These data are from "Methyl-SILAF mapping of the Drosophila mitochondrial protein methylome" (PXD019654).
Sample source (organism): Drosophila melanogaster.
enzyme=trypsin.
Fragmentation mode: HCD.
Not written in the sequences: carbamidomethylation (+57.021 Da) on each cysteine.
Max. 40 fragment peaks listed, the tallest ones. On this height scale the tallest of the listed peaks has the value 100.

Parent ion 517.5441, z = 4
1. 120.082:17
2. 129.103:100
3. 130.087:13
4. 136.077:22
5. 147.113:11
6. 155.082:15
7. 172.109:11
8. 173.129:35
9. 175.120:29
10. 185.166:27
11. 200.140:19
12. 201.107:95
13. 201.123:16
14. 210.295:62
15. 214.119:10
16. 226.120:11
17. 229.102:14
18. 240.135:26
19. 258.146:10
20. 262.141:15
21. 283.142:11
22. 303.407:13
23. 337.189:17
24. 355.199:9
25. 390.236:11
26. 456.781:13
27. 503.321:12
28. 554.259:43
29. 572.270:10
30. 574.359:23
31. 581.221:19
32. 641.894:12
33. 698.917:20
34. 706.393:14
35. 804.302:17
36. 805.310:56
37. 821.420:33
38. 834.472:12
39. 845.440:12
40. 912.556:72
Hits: {"QATVGDVNIEKPGALALKDK": "confident, 99%"}
Mods: none
Formula: C90H155N25O30
Calculated monoisotopic mass: 2066.1372 Da
Precursor error: +4.9 ppm
Matched intensity: 47%
Backbone bonds with an ion: 10 of 19
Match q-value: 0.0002
Observed mass: 2066.147 Da
Residues the ladder does not order: Q1-V4, G5-D6, I9-K11, P12-L15
What each peak is: 147.113 = y1+ | 262.141 = y2+ | 390.236 = y3+ | 503.321 = y4+ | 574.359 = y5+ | 912.556 = y9+ | 456.781 = y9++ | 641.894 = y12++ | 698.917 = y13++ | 834.472 = y16++ | 572.270 = b6+ | 129.103 = y1-H2O+ | 130.087 = y1-NH3+ | 283.142 = b3-H2O+ | 554.259 = b6-H2O+ | 172.109 = a2+ | 226.120 = int(PGA) | 240.135 = int(TVG-H2O) | 258.146 = int(TVG) | 337.189 = int(EKP-H2O) | 355.199 = int(EKP)